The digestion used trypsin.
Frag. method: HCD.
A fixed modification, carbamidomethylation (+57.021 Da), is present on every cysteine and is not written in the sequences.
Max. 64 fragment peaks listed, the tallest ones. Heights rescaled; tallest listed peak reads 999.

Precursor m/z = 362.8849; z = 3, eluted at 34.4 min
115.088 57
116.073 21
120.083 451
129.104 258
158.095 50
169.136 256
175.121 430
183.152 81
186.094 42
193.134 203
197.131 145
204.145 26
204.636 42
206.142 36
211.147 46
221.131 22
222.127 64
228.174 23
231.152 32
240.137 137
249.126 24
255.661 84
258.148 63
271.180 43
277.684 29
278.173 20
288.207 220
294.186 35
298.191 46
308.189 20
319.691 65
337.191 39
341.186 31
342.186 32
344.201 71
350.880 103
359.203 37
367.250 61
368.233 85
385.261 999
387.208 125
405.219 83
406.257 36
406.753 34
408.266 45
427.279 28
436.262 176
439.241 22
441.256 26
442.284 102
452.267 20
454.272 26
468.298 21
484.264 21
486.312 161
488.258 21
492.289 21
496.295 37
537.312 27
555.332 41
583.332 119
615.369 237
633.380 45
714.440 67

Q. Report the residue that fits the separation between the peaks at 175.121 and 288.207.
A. The step is 113.086; leucine or isoleucine (L/I) has residue mass 113.084 and matches it.

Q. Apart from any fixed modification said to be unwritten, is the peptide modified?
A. Yes, the peptide is modified: deamidation on Q1.

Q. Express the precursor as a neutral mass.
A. A neutral mass of 1085.633 Da follows from (m/z − 1.00728) × 3.

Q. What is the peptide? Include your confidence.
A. {"Q(+0.98)KPVFTPLR": "99%"}

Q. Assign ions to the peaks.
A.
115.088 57 ?
116.073 21 ?
120.083 451 immonium F
129.104 258 ?
158.095 50 y1-NH3
169.136 256 internal PV-CO
175.121 430 y1
183.152 81 internal PL-CO
186.094 42 ?
193.134 203 y3 2+
197.131 145 internal PV
204.145 26 ?
204.636 42 ?
206.142 36 ?
211.147 46 internal PL
221.131 22 internal FT-CO
222.127 64 ?
228.174 23 ?
231.152 32 ?
240.137 137 b2-H2O
249.126 24 internal FT
255.661 84 ?
258.148 63 b2
271.180 43 y2-NH3
277.684 29 ?
278.173 20 ?
288.207 220 y2
294.186 35 ?
298.191 46 ?
308.189 20 y5-H2O 2+
319.691 65 ?
337.191 39 b3-H2O
341.186 31 ?
342.186 32 ?
344.201 71 internal PVF
350.880 103 ?
359.203 37 ?
367.250 61 y3-H2O
368.233 85 y3-NH3
385.261 999 y3
387.208 125 ?
405.219 83 ?
406.257 36 ?
406.753 34 ?
408.266 45 ?
427.279 28 ?
436.262 176 b4-H2O
439.241 22 ?
441.256 26 ?
442.284 102 ?
452.267 20 ?
454.272 26 b4
468.298 21 y4-H2O
484.264 21 ?
486.312 161 y4
488.258 21 ?
492.289 21 ?
496.295 37 ?
537.312 27 ?
555.332 41 ?
583.332 119 b5-H2O
615.369 237 y5-H2O
633.380 45 y5
714.440 67 y6-H2O